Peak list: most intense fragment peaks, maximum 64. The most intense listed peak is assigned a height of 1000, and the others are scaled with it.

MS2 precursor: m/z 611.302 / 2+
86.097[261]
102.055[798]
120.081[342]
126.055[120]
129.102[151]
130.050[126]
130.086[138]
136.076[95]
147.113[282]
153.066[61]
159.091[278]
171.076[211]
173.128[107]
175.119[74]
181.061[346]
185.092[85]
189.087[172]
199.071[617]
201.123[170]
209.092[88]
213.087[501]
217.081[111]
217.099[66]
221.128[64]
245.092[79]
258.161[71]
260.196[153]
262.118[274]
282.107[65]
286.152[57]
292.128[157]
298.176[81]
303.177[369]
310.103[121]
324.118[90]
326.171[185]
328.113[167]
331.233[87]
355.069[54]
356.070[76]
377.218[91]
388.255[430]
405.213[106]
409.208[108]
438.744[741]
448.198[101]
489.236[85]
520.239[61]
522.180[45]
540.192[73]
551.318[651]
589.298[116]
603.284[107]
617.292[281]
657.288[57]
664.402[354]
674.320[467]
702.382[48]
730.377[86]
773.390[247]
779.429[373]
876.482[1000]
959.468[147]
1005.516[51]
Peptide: ESEPDIYGAIK
Probability correct: 0.99
PTMs: none | Chemical formula: C54H84N12O20 | Calculated mass: 1220.5925 Da | Matched intensity: 62% | From protein: Phosphoenolpyruvate carboxykinase (ATP) (pckA, D8DZS4) | Location: 292-302 | Species: Segatella baroniae | Observed mass: 1220.589 Da | Order taken from the database: E1-S2
Fragment ions:
  147.113 y1
  260.196 y2
  331.233 y3
  388.255 y4
  551.318 y5
  664.402 y6
  779.429 y7
  876.482 y8
  438.744 y8(2+)
  1005.516 y9
  217.081 b2
  129.102 y1-18
  130.086 y1-17
  199.071 b2-18
  328.113 b3-18
  540.192 b5-18
  102.055 a1
  189.087 a2
  185.092 internal PD-28
  213.087 internal PD
  292.128 internal YGA
  326.171 internal PDI
  405.213 internal IYGA
  489.236 internal PDIY
  617.292 internal PDIYGA
  86.097 immonium L/I
  136.076 immonium Y

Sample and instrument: Biological source: Segatella baroniae B14. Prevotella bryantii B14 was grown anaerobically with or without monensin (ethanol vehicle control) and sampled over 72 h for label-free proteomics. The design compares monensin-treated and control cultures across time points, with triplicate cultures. Sample conditions: strain: B14; material: cells; medium: M2-B. The peptides come from proteins digested with trypsin. For these measurements the instrument was Q Exactive HF and fragmentation was done by HCD.